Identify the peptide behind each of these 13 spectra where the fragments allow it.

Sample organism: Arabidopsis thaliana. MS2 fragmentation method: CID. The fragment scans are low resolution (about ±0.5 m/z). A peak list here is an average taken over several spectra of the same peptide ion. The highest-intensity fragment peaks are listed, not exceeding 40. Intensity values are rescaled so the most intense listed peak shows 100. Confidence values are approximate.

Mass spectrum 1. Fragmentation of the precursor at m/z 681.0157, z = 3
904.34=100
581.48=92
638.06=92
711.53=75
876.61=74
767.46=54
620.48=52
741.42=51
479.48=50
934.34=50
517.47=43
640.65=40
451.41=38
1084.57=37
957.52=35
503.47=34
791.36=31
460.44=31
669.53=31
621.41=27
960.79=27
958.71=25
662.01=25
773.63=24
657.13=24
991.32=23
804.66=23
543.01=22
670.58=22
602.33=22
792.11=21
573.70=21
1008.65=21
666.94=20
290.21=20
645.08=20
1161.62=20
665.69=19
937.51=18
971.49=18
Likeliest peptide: (+304.21)-DATLNDVAGLFC(+57.02)GLDR, confident
Taxon: Arabidopsis thaliana
Order not fixed by the main ion series: D1-V7, G13-L14
Explained peaks: 290.21: y2; 460.44: y4; 581.48: b9 2+; 602.33: y5-H2O; 620.48: y5; 621.41: y5 isotope; 638.06: b10 2+; 711.53: b11 2+; 767.46: y6; 791.36: b12 2+; 876.61: b14 2+; 934.34: b15 2+; 937.51: y8; 1008.65: y9; 1161.62: b9

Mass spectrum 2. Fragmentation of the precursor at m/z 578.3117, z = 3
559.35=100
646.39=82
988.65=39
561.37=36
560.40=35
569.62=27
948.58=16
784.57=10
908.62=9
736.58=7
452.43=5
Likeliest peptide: (+304.21)-LC(+57.02)EPALVSGEPTR, fairly confident
Taxon: Arabidopsis thaliana
Order not fixed by the main ion series: L1-L6, G9-R13
Explained peaks: 559.35: y5; 560.40: y5 isotope; 569.62: y11-H2O 2+; 646.39: y6; 988.65: b6

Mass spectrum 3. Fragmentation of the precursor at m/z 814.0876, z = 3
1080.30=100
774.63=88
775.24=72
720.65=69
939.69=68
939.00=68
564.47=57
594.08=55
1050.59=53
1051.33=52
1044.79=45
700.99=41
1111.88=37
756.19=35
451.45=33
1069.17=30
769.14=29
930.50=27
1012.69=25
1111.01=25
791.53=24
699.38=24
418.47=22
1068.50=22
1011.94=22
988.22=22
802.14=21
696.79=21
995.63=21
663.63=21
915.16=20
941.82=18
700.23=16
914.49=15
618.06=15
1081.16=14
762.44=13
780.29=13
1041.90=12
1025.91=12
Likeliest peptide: (+304.21)-C(+57.02)PDTPIVFYIN(+0.98)GNGGLLER, doubtful; or (+304.21)-C(+57.02)PDTPIVFYINGN(+0.98)GGLLER, doubtful
The fragments leave the site open.
Explained peaks for the leading candidate: 618.06: b8 2+; 699.38: b9 2+; 756.19: b10 2+; 930.50: y9; 1012.69: b16 2+; 1069.17: b17 2+

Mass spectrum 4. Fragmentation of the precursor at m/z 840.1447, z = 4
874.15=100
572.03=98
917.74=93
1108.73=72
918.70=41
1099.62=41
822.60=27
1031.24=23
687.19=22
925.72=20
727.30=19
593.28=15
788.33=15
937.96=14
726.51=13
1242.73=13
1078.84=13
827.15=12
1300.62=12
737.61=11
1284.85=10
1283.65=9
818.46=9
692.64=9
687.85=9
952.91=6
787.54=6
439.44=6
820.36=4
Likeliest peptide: (+304.21)-M(+15.99)YQGAGGEAGGPGASGMDDDAPPASGGAGPK(+304.21), tentative; or (+304.21)-MYQGAGGEAGGPGASGM(+15.99)DDDAPPASGGAGPK(+304.21), doubtful
The fragments leave the site open.
Explained peaks for the leading candidate: 439.44: y7 2+; 572.03: y10 2+; 593.28: b9 2+; 727.30: b13 2+; 874.15: y16 2+; 917.74: y17 2+; 952.91: y18 2+; 1099.62: b21-H2O 2+; 1108.73: b21 2+; 1242.73: b10; 1284.85: b25 2+

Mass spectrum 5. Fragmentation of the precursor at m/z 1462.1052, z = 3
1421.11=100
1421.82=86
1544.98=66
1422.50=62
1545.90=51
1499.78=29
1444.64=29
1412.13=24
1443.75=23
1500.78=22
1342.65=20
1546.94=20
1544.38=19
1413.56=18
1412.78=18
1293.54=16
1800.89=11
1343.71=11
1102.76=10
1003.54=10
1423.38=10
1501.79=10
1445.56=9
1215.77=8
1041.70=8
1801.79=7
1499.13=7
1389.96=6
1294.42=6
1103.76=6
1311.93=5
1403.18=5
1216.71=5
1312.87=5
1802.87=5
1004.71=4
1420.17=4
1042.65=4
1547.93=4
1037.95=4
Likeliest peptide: (+304.21)-ITEQAGVVLTLDPK(+304.21)PIEGDWNGAGC(+57.02)HTNYSTK(+304.21), tentative
Explained peaks: 1003.54: b7; 1004.71: b7 isotope; 1037.95: b14 2+; 1102.76: b8; 1103.76: b8 isotope; 1215.77: b9; 1216.71: b9 isotope; 1293.54: b19 2+; 1412.78: b11-NH3; 1421.11: y20 2+; 1443.75: b21 2+; 1499.78: y11; 1500.78: y11 isotope; 1544.98: b12; 1545.90: b12 isotope

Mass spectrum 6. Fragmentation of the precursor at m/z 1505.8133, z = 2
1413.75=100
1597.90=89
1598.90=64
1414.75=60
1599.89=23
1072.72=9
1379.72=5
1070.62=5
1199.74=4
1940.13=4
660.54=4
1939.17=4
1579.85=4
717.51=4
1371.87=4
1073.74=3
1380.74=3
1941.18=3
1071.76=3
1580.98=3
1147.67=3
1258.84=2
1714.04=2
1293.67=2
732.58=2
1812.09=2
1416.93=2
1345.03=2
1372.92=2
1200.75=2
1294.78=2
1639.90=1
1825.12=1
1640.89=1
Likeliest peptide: (+304.21)-QLNAPLEEVDPEIADIIEHEK(+304.21), fairly confident
Taxon: Arabidopsis thaliana
Order not fixed by the main ion series: Q1-N3, A4-E7, V9-D10, P11-E12, A14-D15, I16-E18, H19-K21
Explained peaks: 660.54: b3; 717.51: y3; 1070.62: b7; 1071.76: b7 isotope; 1072.72: y6; 1073.74: y6 isotope; 1199.74: b8; 1200.75: b8 isotope; 1258.84: y8; 1371.87: y9; 1372.92: y9 isotope; 1413.75: b10; 1414.75: b10 isotope; 1579.85: y11-H2O; 1597.90: y11; 1598.90: y11 isotope; 1639.90: b12; 1640.89: b12 isotope; 1812.09: y13; 1939.17: b15; 1940.13: b15 isotope

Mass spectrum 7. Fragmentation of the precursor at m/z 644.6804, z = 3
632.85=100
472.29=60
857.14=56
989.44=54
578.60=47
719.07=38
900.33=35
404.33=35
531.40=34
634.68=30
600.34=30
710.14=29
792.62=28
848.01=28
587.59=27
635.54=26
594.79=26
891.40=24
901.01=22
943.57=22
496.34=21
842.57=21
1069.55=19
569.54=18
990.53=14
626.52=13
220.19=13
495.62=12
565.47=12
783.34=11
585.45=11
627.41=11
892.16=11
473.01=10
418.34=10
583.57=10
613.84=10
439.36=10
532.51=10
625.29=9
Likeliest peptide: (+304.21)-VPVLETPEGPIFESN, confident
Taxon: Arabidopsis thaliana
Order not fixed by the main ion series: P2-V3, L4-E5, P7-E8, P10-I11
Explained peaks: 220.19: y2; 404.33: b1; 472.29: b6 2+; 496.34: y4; 585.45: b8 2+; 600.34: b3; 613.84: b9 2+; 710.14: b11-H2O 2+; 719.07: b11 2+; 792.62: b12 2+; 842.57: b5; 848.01: b13-H2O 2+; 857.14: b13 2+; 900.33: b14 2+; 943.57: b6; 989.44: y9; 990.53: y9 isotope

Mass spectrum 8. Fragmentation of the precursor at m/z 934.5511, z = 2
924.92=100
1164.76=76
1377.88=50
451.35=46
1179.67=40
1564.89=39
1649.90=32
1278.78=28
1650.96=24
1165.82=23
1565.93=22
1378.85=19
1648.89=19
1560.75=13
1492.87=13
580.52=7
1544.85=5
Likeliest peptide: (+304.21)-ADVVSITNALEK(+304.21), confident
Order not fixed by the main ion series: S5-L10
Explained peaks: 451.35: y1; 580.52: y2; 1179.67: y8; 1278.78: y9; 1377.88: y10; 1378.85: y10 isotope; 1492.87: y11

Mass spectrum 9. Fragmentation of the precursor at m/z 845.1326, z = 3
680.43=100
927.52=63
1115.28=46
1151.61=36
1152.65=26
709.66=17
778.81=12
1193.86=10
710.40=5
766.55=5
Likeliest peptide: (+304.21)-TSLPDVYAIGDVATFPMK(+304.21), tentative
Explained peaks: 927.52: y5; 1151.61: b8; 1152.65: b8 isotope

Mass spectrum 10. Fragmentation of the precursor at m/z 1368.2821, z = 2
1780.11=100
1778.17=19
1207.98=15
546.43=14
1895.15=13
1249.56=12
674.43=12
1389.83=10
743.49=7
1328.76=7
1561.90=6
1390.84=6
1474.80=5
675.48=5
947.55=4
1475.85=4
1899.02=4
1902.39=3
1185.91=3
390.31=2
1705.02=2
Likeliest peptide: (+304.21)-IQAGPADK(+304.21)PMIYVEYK(+304.21), fairly confident
Taxon: Arabidopsis thaliana
Order not fixed by the main ion series: I1-Q2, A3-G4, P5-K8, M10-K16
Explained peaks: 390.31: a1; 546.43: b2; 674.43: b4; 675.48: b4 isotope; 1249.56: y7; 1328.76: y8-H2O; 1389.83: b8; 1390.84: b8 isotope

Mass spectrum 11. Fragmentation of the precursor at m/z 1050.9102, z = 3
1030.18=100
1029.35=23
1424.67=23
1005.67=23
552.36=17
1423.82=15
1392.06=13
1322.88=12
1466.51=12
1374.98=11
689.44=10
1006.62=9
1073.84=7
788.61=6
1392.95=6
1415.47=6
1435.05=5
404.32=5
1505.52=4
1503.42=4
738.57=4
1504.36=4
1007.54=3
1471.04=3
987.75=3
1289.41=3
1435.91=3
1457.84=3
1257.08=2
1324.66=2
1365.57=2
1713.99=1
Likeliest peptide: (+304.21)-VGLDVFEEEPFM(+15.99)K(+304.21)PGLADTK(+304.21), fairly confident
Taxon: Arabidopsis thaliana
Order not fixed by the main ion series: G2-L3, F6-E9, P10-M12, P14-L16, A17-D18, T19-K20
Explained peaks: 404.32: b1; 552.36: y2; 689.44: b4; 738.57: y4; 788.61: b5; 987.75: y7-H2O; 1005.67: y7; 1006.62: y7 isotope; 1073.84: b13 2+; 1289.41: y17 2+; 1322.88: b9; 1713.99: b12

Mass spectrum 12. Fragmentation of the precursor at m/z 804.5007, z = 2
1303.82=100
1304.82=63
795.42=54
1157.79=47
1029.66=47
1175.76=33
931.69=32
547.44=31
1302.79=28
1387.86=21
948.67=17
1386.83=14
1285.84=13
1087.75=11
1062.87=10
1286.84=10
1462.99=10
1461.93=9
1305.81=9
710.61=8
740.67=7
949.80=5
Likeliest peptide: (+304.21)-ELLQQLGAK(+304.21), confident
Taxon: Arabidopsis thaliana
Order not fixed by the main ion series: E1-L2, Q4-L6, G7-A8
Explained peaks: 547.44: b2; 795.42: precursor-H2O 2+; 948.67: y6; 949.80: y6 isotope; 1029.66: b6; 1157.79: b8

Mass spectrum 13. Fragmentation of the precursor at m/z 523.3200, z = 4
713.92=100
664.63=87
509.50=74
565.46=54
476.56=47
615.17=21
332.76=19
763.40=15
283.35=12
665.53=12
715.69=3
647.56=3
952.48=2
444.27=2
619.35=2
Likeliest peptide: (+304.21)-ALEFGHAVVVVVNK(+304.21), fairly confident
Taxon: Arabidopsis thaliana
Order not fixed by the main ion series: A1-V9, N13-K14
Explained peaks: 283.35: y2 2+; 332.76: y3 2+; 565.46: y2; 615.17: b9 2+; 647.56: y3-NH3; 664.63: y3 or b10 2+; 713.92: b11 2+; 763.40: y4 or b12 2+